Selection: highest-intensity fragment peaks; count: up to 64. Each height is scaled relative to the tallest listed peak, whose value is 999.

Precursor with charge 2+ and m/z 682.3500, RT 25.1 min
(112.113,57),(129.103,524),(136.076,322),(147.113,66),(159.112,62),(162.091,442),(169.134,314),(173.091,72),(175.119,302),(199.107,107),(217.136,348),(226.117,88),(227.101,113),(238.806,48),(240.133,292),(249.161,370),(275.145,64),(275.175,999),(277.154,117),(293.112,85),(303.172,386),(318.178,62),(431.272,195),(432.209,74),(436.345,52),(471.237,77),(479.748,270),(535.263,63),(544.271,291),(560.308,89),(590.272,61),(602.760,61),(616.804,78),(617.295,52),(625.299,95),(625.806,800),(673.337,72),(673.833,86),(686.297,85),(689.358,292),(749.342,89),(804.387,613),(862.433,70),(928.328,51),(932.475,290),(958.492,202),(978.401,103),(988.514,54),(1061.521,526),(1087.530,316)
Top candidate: none found

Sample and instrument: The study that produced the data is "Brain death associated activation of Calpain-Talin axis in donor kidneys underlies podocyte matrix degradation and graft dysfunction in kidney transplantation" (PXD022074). Species: Homo sapiens. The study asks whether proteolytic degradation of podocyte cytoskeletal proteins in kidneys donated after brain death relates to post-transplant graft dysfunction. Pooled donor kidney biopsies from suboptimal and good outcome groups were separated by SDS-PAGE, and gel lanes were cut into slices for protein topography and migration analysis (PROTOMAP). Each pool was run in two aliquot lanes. Digestion enzyme: trypsin. What were the spectra measured on? Q Exactive HF.